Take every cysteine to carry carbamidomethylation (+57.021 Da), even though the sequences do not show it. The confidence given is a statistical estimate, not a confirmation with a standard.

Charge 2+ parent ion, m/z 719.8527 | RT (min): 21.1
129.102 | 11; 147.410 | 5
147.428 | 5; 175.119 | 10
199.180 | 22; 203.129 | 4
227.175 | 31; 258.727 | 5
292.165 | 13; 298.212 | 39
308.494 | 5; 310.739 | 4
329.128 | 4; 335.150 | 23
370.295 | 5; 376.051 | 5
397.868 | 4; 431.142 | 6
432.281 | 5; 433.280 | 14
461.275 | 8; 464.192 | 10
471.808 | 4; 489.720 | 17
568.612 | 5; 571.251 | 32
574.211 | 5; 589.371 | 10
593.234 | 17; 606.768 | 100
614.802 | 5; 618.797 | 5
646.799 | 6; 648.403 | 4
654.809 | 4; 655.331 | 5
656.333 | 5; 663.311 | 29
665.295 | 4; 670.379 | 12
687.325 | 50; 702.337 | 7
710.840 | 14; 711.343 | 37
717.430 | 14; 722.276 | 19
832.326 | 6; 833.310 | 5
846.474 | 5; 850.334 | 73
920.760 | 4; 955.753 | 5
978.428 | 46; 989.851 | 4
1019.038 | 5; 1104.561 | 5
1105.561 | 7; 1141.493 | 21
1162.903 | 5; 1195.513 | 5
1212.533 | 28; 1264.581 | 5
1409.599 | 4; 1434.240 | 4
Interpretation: LLAYKQEEECR
Assignment confidence: 99%
Modifications: only the fixed ones
Molecular formula: C61H99N17O21S
Calculated mass: 1437.6922 Da
Precursor error: -0.9 ppm
Backbone bonds with an ion: 10 of 10
Measured neutral mass: 1437.691 Da
Order not shown by the fragments: none
Peak assignments: {"606.768": "y9²⁺", "850.334": "y6", "978.428": "y7", "298.212": "b3", "711.343": "parent-NH3²⁺", "571.251": "y8²⁺", "227.175": "b2", "663.311": "y10²⁺", "1212.533": "y9", "335.150": "y2", "199.180": "a2", "1141.493": "y8", "722.276": "y5", "489.720": "y7²⁺", "593.234": "y4", "710.840": "parent-H2O²⁺", "717.430": "b6", "433.280": "a4", "292.165": "internal YK", "464.192": "y3", "175.119": "y1", "589.371": "b5", "461.275": "b4", "832.326": "y6-H2O", "1104.561": "b9", "833.310": "y6-NH3", "1195.513": "y9-NH3", "1264.581": "b10", "846.474": "b7"}

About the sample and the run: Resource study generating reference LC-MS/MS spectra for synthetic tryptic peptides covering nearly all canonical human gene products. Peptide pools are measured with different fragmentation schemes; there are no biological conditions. The sample: run type: standard. Fragmented by HCD. The sample consists of synthetic peptides.